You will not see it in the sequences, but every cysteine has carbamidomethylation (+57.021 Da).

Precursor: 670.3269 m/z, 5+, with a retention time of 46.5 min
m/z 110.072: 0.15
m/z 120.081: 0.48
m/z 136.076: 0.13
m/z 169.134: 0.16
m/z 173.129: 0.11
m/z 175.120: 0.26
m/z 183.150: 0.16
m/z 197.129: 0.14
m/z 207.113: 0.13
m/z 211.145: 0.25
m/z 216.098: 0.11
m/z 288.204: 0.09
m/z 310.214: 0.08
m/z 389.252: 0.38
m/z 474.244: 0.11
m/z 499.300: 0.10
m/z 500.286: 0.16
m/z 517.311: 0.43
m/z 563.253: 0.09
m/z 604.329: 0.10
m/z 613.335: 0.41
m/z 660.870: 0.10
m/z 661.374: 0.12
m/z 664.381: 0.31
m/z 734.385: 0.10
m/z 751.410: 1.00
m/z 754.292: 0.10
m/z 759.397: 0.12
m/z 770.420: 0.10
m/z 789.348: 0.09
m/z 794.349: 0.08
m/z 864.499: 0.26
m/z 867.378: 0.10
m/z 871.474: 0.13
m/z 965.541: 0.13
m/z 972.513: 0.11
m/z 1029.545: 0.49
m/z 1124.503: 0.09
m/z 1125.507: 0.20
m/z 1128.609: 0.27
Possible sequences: {"(ac)-FDPVTREDLHMDFKCVVHNTLSFQTLR": "probable"}
Modified residues: acetylation on the N-terminus; Mass error: -7.3 ppm; Share of listed intensity explained: 54%; Cleavages seen: 8 of 26; From protein: Interleukin-1 receptor type 2 (IL1R2, P27930); Organism: Homo sapiens; Measured neutral mass: 3346.598 Da; Residues the ladder does not order: F1-N19
Fragment annotation:
m/z 110.072: 0.15 <Imm-H>
m/z 120.081: 0.48 <Imm-F>
m/z 136.076: 0.13 <?>
m/z 169.134: 0.16 <int. PV-CO>
m/z 173.129: 0.11 <?>
m/z 175.120: 0.26 <y1>
m/z 183.150: 0.16 <?>
m/z 197.129: 0.14 <int. PV>
m/z 207.113: 0.13 <?>
m/z 211.145: 0.25 <?>
m/z 216.098: 0.11 <int. NT>
m/z 288.204: 0.09 <y2>
m/z 310.214: 0.08 <?>
m/z 389.252: 0.38 <y3>
m/z 474.244: 0.11 <?>
m/z 499.300: 0.10 <y4-H2O>
m/z 500.286: 0.16 <y4-NH3>
m/z 517.311: 0.43 <y4>
m/z 563.253: 0.09 <?>
m/z 604.329: 0.10 <?>
m/z 613.335: 0.41 <?>
m/z 660.870: 0.10 <?>
m/z 661.374: 0.12 <?>
m/z 664.381: 0.31 <y5>
m/z 734.385: 0.10 <y6-NH3>
m/z 751.410: 1.00 <y6>
m/z 754.292: 0.10 <?>
m/z 759.397: 0.12 <?>
m/z 770.420: 0.10 <?>
m/z 789.348: 0.09 <?>
m/z 794.349: 0.08 <?>
m/z 864.499: 0.26 <y7>
m/z 867.378: 0.10 <?>
m/z 871.474: 0.13 <?>
m/z 965.541: 0.13 <y8>
m/z 972.513: 0.11 <?>
m/z 1029.545: 0.49 <?>
m/z 1124.503: 0.09 <?>
m/z 1125.507: 0.20 <?>
m/z 1128.609: 0.27 <?>

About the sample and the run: Taxon: Homo sapiens. Fragment ions were generated by HCD.